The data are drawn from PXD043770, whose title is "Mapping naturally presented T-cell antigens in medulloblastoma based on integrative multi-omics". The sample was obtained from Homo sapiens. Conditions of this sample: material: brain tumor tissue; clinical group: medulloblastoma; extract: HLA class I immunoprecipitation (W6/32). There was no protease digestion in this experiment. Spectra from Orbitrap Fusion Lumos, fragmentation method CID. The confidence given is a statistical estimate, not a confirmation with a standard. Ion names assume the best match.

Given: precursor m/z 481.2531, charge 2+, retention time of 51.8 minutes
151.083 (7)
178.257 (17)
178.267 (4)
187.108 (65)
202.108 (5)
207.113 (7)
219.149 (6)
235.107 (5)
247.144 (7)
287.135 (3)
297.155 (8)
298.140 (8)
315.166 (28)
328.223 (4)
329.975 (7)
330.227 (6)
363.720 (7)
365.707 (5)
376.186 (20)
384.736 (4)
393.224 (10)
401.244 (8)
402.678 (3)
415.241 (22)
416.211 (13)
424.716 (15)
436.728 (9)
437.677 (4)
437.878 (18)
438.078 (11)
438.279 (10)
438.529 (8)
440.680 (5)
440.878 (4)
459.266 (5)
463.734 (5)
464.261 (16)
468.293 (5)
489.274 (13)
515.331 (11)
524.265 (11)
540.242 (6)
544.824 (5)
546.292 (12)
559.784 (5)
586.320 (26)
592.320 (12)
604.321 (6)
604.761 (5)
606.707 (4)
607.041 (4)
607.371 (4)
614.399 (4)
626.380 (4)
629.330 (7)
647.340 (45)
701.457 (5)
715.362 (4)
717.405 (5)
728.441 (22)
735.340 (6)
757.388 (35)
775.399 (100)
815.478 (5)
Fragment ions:
b7 775.399
y2 187.108
b6 647.340
b7-H2O 757.388
y3 315.166
y6 586.320
b3 376.186
y4 416.211
b4 489.274
b5 546.292
y3-NH3 298.140
y3-H2O 297.155
b2 247.144
b6-H2O 629.330
a2 219.149
y7 715.362
internal-GTQ 287.135
Peptide: FVELGTQPA (99%)
Explained intensity: 53%
Bond coverage: 6 of 8
Measured neutral mass: 960.492 Da
Order not shown by the fragments: F1-V2, P8-A9